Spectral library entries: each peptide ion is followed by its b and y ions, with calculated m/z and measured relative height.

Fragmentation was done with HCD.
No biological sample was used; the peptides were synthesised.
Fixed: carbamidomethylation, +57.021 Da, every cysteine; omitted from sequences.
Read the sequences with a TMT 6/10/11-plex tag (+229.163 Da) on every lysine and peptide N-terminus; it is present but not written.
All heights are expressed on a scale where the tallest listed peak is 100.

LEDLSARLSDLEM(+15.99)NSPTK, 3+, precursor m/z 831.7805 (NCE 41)
#1 287.692 (7) [y(3)++]
#2 343.254 (38) [b(1)+]
#3 376.276 (81) [y(1)+]
#4 472.297 (27) [b(2)+]
#5 477.323 (21) [y(2)+]
#6 507.793 (20) [b(7)++]
#7 574.376 (96) [y(3)+]
#8 587.324 (100) [b(3)+]
#9 607.851 (5) [b(9)++]
#10 661.408 (32) [y(4)+]
#11 665.364 (100) [b(10)++]
#12 700.408 (33) [b(4)+]
#13 721.906 (9) [b(11)++]
#14 775.451 (18) [y(5)+]
#15 786.428 (26) [b(12)++]
#16 787.440 (43) [b(5)+]
#17 858.477 (41) [b(6)+]
#18 1329.721 (7) [b(10)+]

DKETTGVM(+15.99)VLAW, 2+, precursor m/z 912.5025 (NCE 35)
#1 205.097 (8) [y(1)+]
#2 276.134 (6) [y(2)+]
#3 345.197 (5) [b(1)+]
#4 545.811 (16) [b(6)++]
#5 595.345 (46) [b(7)++]
#6 668.863 (100) [b(8)++]
#7 718.397 (40) [b(9)++]
#8 774.939 (15) [b(10)++]
#9 810.458 (5) [b(11)++]
#10 831.498 (1) [b(3)+]
#11 1033.593 (1) [b(5)+]
#12 1090.615 (2) [b(6)+]
#13 1189.683 (3) [b(7)+]
#14 1336.718 (1) [b(8)+]

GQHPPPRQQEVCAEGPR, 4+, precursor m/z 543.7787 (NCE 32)
#1 175.119 (7) [y(1)+]
#2 272.172 (3) [y(2)+]
#3 276.658 (12) [b(3)++]
#4 287.192 (16) [b(1)+]
#5 325.185 (2) [b(4)++]
#6 329.193 (33) [y(3)+]
#7 345.155 (1) [y(6)++]
#8 415.250 (90) [b(2)+]
#9 419.233 (2) [b(9)+++]
#10 458.236 (10) [y(4)+]
#11 462.248 (7) [b(10)+++]
#12 495.270 (2) [b(11)+++]
#13 508.584 (13) [y(13)+++]
#14 529.273 (16) [y(5)+]
#15 540.935 (10) [y(14)+++]
#16 548.614 (1) [b(12)+++]
#17 552.309 (69) [b(3)+]
#18 564.317 (1) [b(8)++]
#19 628.346 (3) [b(9)++]
#20 665.320 (5) [y(11)++]
#21 689.304 (27) [y(6)+]
#22 692.868 (13) [b(10)++]
#23 713.846 (51) [y(12)++]
#24 742.402 (4) [b(11)++]
#25 762.373 (100) [y(13)++]
#26 788.372 (11) [y(7)+]
#27 810.899 (52) [y(14)++]
#28 822.417 (1) [b(12)++]
#29 917.415 (3) [y(8)+]
#30 1045.473 (3) [y(9)+]
#31 1173.532 (5) [y(10)+]

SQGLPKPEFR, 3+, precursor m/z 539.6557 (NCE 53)
#1 175.119 (90) [y(1)+]
#2 317.202 (47) [b(1)+]
#3 322.187 (100) [y(2)+]
#4 445.261 (55) [b(2)+]
#5 451.230 (2) [y(3)+]
#6 501.800 (5) [y(6)++]
#7 502.282 (96) [b(3)+]
#8 535.342 (4) [b(6)++]
#9 548.283 (27) [y(4)+]
#10 615.366 (31) [b(4)+]
#11 712.419 (2) [b(5)+]
#12 1002.593 (4) [y(6)+]

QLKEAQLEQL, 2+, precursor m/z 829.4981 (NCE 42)
#1 132.102 (7) [y(1)+]
#2 260.160 (4) [y(2)+]
#3 358.229 (47) [b(1)+]
#4 471.313 (18) [b(2)+]
#5 514.829 (51) [b(5)++]
#6 578.858 (100) [b(6)++]
#7 635.400 (21) [b(7)++]
#8 699.922 (18) [b(8)++]
#9 763.951 (2) [b(9)++]
#10 828.571 (7) [b(3)+]
#11 957.613 (9) [b(4)+]
#12 1028.651 (7) [b(5)+]
#13 1156.709 (8) [b(6)+]
#14 1187.683 (2) [y(8)+]
#15 1269.793 (1) [b(7)+]
#16 1398.836 (1) [b(8)+]